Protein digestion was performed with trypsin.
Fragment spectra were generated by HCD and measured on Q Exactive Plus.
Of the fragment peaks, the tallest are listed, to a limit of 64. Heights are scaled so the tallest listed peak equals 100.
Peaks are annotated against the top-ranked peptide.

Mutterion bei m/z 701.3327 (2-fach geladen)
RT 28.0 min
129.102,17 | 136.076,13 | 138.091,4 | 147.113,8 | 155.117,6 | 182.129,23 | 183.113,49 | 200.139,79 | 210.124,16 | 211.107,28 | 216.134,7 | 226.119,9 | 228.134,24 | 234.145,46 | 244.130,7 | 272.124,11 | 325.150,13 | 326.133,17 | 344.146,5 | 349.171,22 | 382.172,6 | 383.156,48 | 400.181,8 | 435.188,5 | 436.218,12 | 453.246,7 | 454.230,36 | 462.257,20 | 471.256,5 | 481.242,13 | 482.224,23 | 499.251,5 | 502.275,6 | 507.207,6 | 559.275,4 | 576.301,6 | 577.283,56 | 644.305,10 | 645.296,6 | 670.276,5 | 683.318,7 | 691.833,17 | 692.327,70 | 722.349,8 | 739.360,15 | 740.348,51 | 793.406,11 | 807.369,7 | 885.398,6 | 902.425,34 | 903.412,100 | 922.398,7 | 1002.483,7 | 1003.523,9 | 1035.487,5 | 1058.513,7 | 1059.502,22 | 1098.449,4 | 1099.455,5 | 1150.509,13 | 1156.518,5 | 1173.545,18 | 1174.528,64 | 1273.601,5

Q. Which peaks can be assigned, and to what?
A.
147.113 y(1)
234.145 y(2)
349.171 y(3)
462.257 y(4)
577.283 y(5)
740.348 y(6)
903.412 y(7)
1002.483 y(8)
1059.502 y(9)
1174.528 y(10)
1273.601 y(11)
228.134 b(2)
400.181 b(4)
499.251 b(5)
129.102 y(1)-H2O
216.134 y(2)-H2O
559.275 y(5)-H2O
885.398 y(7)-H2O
1156.518 y(10)-H2O
210.124 b(2)-H2O
211.107 b(2)-NH3
325.150 b(3)-H2O
326.133 b(3)-NH3
382.172 b(4)-H2O
383.156 b(4)-NH3
481.242 b(5)-H2O
482.224 b(5)-NH3
644.305 b(6)-H2O
807.369 b(7)-H2O
922.398 b(8)-H2O
1035.487 b(9)-H2O
1150.509 b(10)-H2O
200.139 a(2)
471.256 a(5)
692.327 prec-H2O(2+)
272.124 internal VDG
344.146 internal N(+0.98)LD
435.188 internal DGVY
507.207 internal YN(+0.98)LD
136.076 Y immonium

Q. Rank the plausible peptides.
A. QVDGVYYN(+0.98)LDSK [99%]